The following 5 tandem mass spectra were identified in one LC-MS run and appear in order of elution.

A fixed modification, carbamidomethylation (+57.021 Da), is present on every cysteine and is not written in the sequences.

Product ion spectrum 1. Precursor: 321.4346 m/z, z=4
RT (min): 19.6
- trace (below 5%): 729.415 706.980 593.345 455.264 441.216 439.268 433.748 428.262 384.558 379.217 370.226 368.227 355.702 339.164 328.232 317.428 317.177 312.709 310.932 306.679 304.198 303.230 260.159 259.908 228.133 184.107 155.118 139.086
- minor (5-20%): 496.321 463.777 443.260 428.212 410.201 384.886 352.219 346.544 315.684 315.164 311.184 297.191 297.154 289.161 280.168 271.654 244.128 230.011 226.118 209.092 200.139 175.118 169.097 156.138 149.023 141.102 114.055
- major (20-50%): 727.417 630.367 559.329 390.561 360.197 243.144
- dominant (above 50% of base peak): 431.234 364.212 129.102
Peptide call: (+42.01)-ADKAKPAKAANR
Conf.: 99%
Cleavages seen: 11 of 11; Observed mass: 1281.709 Da
Identified fragments:
- y7++, 364.212
- y4+, 431.234
- y5+, 559.329
- y11+++, 390.561
- y7+++, 243.144
- y3+, 360.197
- y6+, 630.367
- y7+, 727.417
- internal-DKAK, 443.260
- internal-KA, 200.139
- y9++, 463.777
- b1+, 114.055
- internal-DK, 244.128
- internal-DKA, 315.164
- y2+, 289.161
- y6++, 315.684
- y5++, 280.168
- internal-AKP, 297.191
- y10+++, 352.219
- internal-PA-CO, 141.102
- y1+, 175.118
- internal-PA, 169.097
- b4+, 428.212
- b4-H2O+, 410.201
- y5-NH3++, 271.654
- y8++, 428.262
- internal-KAK, 328.232
- internal-AKPA, 368.227
- parent-NH3++++ M+1, 317.428
- parent-NH3++++, 317.177
- y9-NH3++, 455.264
- b3-H2O+, 339.164
- y7-NH3++, 355.702

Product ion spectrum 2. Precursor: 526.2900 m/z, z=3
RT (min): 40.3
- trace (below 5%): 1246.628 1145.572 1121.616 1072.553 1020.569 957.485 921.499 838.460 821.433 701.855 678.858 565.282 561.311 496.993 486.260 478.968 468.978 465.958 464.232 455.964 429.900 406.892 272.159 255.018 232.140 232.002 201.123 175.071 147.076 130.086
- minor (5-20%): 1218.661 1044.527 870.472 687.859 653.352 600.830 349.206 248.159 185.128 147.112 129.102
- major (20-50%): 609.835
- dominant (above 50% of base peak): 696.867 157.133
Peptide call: AISSPTVSRLTDTTK
Conf.: 99%
Cleavages seen: 11 of 14; Observed mass: 1575.848 Da
Identified fragments:
- y13++, 696.867
- a2+, 157.133
- y11++, 609.835
- y3+, 349.206
- b2+, 185.128
- y12++, 653.352
- y13-H2O++, 687.859
- y1+, 147.112
- y2+, 248.159
- y11+, 1218.661
- y11-H2O++, 600.830
- y1-H2O+, 129.102
- y8+, 921.499
- internal-IS, 201.123
- y1-NH3+, 130.086
- y10+, 1121.616
- y9+, 1020.569
- internal-SS-CO, 147.076
- y10++, 561.311
- internal-SS, 175.071
- b3+, 272.159
- y5+, 565.282
- y4+, 464.232

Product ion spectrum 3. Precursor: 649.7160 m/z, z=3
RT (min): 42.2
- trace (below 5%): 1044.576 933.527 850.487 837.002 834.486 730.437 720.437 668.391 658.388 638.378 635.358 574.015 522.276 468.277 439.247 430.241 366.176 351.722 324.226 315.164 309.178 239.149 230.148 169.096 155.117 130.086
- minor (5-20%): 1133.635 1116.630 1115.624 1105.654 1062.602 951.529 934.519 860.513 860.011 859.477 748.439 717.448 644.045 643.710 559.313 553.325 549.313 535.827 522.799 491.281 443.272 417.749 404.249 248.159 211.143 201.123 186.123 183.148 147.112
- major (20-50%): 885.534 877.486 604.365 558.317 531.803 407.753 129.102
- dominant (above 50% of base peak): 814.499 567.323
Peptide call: EVHRLIEGKAPIISGVTK
Conf.: 99%
Cleavages seen: 14 of 17; Observed mass: 1946.126 Da
Identified fragments:
- y8+, 814.499
- b10++, 567.323
- y8++, 407.753
- b10-H2O++, 558.317
- y6+, 604.365
- y9+, 885.534
- b7+, 877.486
- y1-H2O+, 129.102
- b9++, 531.803
- parent-NH3+++, 644.045
- b9+, 1062.602
- b10+, 1133.635
- b9-H2O++, 522.799
- y5+, 491.281
- y7+, 717.448
- y2+, 248.159
- internal-PI-CO, 183.148
- b6+, 748.439
- parent-H2O+++, 643.710
- internal-GK, 186.123
- internal-PI, 211.143
- y16++ M+1, 860.513
- y11++, 535.827
- a2+, 201.123
- y9++, 443.272
- b10-H2O+ M+1, 1116.630
- y1+, 147.112
- b7-H2O+, 859.477
- b10-H2O+, 1115.624
- y4+, 404.249
- y16++, 860.011
- b5+, 635.358
- internal-PII, 324.226
- internal-AP, 169.096
- y2-H2O+, 230.148
- b16++, 850.487
- b3+, 366.176
- b4+, 522.276
- b5-H2O++, 309.178
- b6-H2O+, 730.437
- y1-NH3+, 130.086
- internal-EGK, 315.164
- b7++, 439.247
- internal-PIISG, 468.277
- b7-H2O++, 430.241

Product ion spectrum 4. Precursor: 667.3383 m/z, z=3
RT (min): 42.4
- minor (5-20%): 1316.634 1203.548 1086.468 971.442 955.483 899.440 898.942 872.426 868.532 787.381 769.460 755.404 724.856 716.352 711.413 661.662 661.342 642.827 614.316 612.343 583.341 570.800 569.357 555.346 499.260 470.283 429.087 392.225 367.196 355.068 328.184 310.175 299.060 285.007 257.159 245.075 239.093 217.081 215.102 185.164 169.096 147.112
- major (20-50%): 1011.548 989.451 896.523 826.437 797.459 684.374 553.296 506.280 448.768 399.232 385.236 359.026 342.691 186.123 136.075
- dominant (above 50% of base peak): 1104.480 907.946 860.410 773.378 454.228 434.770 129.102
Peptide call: GKAGRVDLVDESGYVSGYK
Conf.: 99%
Cleavages seen: 15 of 18; Observed mass: 1998.993 Da
Identified fragments:
- y17++, 907.946
- y10+, 1104.480
- y1-H2O+, 129.102
- y8+, 860.410
- y7+, 773.378
- y4+, 454.228
- b8+, 797.459
- b10++, 506.280
- y5+, 553.296
- y9+, 989.451
- b9++, 448.768
- b2+, 186.123
- b7+, 684.374
- b9+, 896.523
- b8++, 399.232
- b7++, 342.691
- Y immonium, 136.075
- b10+, 1011.548
- y16++, 872.426
- b11++, 570.800
- y3+, 367.196
- y6+, 716.352
- parent-NH3+++, 661.662
- internal-DE, 245.075
- y17-NH3++, 899.440
- y9-H2O+, 971.442
- y11+, 1203.548
- a9+, 868.532
- y1+, 147.112
- b12++, 614.316
- internal-ES, 217.081
- internal-VDL, 328.184
- y2+, 310.175
- internal-VD, 215.102
- y17-H2O++, 898.942
- y10-H2O+, 1086.468
- b2-NH3+, 169.096
- a8+, 769.460
- y12+, 1316.634
- b13++, 642.827
- b3+, 257.159
- b5+, 470.283

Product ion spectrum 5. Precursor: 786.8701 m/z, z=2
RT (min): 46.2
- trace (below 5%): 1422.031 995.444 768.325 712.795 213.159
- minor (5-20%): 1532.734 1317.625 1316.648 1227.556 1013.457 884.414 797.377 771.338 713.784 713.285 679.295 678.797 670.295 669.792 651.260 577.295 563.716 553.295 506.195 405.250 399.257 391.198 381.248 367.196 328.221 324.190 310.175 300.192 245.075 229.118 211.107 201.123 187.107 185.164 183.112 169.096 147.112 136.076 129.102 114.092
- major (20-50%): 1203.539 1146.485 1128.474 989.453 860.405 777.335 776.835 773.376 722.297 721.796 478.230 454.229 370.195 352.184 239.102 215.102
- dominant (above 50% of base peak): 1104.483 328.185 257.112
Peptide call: (+42.01)-VDLVDESGYVSGYK
Conf.: 99%
Cleavages seen: 11 of 13; Observed mass: 1571.726 Da
Identified fragments:
- internal-DLV, 328.185
- y10+, 1104.483
- b2+, 257.112
- y8+, 860.405
- y4+, 454.229
- b3+, 370.195
- b2-H2O+, 239.102
- y11+, 1203.539
- y7+, 773.376
- b3-H2O+, 352.184
- y9+, 989.453
- a2+, 229.118
- y1-H2O+, 129.102
- Y immonium, 136.076
- y3+, 367.196
- y5+, 553.295
- a1+, 114.092
- y1+, 147.112
- y2+, 310.175

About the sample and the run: Source species: Homo sapiens. For digestion, trypsin was used. Fragmentation technique: HCD.